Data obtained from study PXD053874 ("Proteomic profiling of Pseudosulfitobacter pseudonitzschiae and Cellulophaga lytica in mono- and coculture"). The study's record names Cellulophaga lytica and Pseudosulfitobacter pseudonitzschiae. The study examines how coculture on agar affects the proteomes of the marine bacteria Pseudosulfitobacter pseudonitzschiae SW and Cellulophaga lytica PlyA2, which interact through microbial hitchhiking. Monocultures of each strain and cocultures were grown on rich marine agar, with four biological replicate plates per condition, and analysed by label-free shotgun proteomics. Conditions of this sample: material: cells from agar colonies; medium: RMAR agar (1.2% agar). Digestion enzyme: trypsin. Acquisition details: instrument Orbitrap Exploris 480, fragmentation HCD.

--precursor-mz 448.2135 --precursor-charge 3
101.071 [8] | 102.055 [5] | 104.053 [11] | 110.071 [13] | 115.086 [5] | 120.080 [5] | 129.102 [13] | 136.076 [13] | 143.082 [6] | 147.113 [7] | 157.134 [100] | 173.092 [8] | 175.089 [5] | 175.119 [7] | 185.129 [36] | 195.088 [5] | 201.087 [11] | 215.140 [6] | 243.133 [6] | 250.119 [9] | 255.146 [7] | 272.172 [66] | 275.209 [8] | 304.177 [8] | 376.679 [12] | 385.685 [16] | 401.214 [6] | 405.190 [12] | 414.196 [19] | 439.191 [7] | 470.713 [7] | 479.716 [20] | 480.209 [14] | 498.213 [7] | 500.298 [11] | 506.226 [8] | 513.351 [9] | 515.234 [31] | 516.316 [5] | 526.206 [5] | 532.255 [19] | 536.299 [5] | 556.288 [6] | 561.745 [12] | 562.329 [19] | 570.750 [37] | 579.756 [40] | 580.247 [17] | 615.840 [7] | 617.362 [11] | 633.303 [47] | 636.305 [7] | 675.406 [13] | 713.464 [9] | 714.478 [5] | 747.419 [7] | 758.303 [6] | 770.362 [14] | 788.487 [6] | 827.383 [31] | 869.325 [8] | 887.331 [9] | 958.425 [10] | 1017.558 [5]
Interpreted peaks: y1 (175.119), y2 (272.172), y3 (401.214), y4 (532.255), y5 (633.303), y6 (770.362), y6 2+ (385.685), y7 (827.383), y7 2+ (414.196), y8 (958.425), y8 2+ (479.716), y9 2+ (515.234), y10 2+ (579.756), b2 (185.129), y2-NH3 (255.146), y6-H2O 2+ (376.679), y7-H2O 2+ (405.190), y8-H2O 2+ (470.713), y9-H2O 2+ (506.226), y10-H2O 2+ (570.750), a2 (157.134), EA-CO internal (173.092), GH internal (195.088), EA internal (201.087), LE-CO internal (215.140), LE internal (243.133), E immonium (102.055), M immonium (104.053), H immonium (110.071)
Peptide: ALEAMGHTMEPR
Certainty: 0.99
Runners-up: none
Modifications: none | Elemental formula: C55H91N17O18S2 | Bond coverage: 10 of 11 | Species: Cellulophaga lytica